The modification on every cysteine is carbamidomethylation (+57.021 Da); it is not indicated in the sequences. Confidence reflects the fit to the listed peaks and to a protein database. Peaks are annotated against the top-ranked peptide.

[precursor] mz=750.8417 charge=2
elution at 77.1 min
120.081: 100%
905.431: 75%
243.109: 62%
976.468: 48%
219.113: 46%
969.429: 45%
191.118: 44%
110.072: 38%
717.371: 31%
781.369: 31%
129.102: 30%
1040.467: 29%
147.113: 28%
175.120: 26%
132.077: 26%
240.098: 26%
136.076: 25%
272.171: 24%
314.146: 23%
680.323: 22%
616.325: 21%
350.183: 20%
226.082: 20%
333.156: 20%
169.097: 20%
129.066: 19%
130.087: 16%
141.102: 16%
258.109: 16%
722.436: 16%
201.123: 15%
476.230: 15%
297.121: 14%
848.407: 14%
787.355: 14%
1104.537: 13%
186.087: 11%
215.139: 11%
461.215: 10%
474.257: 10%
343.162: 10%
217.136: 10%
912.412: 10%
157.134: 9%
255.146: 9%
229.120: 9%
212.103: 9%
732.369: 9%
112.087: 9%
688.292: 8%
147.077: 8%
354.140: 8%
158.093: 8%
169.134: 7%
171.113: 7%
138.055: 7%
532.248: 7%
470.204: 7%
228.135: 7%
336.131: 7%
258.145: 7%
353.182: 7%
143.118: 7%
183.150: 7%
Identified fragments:
175.120  y(1)
272.171  y(2)
476.230  y(4)
680.323  y(6)
781.369  y(7)
912.412  y(8)
969.429  y(9)
1040.467  y(10)
219.113  b(2)
333.156  b(3)
461.215  b(4)
532.248  b(5)
158.093  y(1)-NH3
255.146  y(2)-NH3
616.325  y(6)-CH4SO
717.371  y(7)-CH4SO
848.407  y(8)-CH4SO
905.431  y(9)-CH4SO
976.468  y(10)-CH4SO
191.118  a(2)
314.146  int. ANQ
112.087  R-NH3 immonium
120.081  F immonium
Best match: FANQAGMTGFGM(ox)PR
Estimated probability: 99%
Calculated monoisotopic mass: 1499.6650 Da
Error: +2.6 ppm
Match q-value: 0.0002
Protein match: Calponin-like protein OV9M (clik-1, Q23050)
Residues: 250-263

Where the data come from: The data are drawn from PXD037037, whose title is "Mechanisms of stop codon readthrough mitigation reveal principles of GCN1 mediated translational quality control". The study's record names Caenorhabditis elegans and Homo sapiens. Proteolysis: trypsin. Data were collected with HCD fragmentation on Q Exactive HF.